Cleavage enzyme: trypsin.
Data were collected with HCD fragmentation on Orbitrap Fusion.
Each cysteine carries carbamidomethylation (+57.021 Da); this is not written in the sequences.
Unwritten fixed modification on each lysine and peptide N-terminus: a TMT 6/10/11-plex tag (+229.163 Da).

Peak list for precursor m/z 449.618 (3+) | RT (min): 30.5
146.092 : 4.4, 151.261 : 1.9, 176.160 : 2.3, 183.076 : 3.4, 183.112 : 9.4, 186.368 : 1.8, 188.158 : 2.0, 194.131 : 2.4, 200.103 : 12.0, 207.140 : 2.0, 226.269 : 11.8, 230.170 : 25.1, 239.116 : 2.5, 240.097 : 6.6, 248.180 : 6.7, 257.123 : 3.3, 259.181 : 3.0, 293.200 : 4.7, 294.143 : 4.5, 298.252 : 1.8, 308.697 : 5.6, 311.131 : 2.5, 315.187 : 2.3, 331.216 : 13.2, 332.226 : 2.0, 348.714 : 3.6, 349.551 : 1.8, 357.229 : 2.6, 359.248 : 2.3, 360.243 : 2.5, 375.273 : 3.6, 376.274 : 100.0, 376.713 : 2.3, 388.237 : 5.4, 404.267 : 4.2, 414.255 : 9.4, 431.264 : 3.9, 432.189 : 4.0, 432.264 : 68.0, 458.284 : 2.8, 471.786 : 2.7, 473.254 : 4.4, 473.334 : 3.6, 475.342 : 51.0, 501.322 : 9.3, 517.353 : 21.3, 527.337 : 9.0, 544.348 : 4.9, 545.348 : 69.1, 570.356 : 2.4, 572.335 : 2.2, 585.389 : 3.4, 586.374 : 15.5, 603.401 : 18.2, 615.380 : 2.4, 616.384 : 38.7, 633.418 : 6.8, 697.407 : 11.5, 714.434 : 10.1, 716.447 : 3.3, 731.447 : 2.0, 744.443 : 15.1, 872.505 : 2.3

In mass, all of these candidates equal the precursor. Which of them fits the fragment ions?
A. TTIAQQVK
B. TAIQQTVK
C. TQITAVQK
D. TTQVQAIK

Answer: A
Per candidate, the matched b and y ions number 9 for A, 4 for B, 4 for C and 3 for D.

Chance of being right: 99%
Interpreted peaks: 200.103 (int AQ) | 230.170 (whole tag) | 257.123 (int QQ) | 331.216 (b1) | 359.248 (y1-17) | 376.274 (y1) | 404.267 (a2) | 414.255 (b2-18) | 432.264 (b2) | 475.342 (y2) | 517.353 (a3) | 527.337 (b3-18) | 545.348 (b3) | 585.389 (y3-18) | 586.374 (y3-17) | 603.401 (y3) | 616.384 (b4) | 714.434 (y4-17) | 716.447 (a5) | 744.443 (b5) | 872.505 (b6)